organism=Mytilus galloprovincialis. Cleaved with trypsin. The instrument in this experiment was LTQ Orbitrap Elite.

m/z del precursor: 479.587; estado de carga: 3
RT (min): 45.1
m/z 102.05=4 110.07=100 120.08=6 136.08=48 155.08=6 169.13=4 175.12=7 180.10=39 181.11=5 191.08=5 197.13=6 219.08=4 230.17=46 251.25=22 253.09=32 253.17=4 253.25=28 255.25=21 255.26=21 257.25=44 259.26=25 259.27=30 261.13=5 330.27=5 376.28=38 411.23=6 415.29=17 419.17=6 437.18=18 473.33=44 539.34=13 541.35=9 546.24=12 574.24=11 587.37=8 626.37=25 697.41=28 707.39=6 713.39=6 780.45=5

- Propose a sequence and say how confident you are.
  HDPSHYLNPK(tmt)
Confidence: very high
Could also be: n/a

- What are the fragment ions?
  m/z 376.28: y1
m/z 473.33: y2
m/z 587.37: y3
m/z 253.09: b2
m/z 437.18: b4
m/z 574.24: b5
m/z 419.17: b4-H2O
m/z 546.24: a5
m/z 110.07: imm H
m/z 136.08: imm Y
m/z 230.17: cleaved tag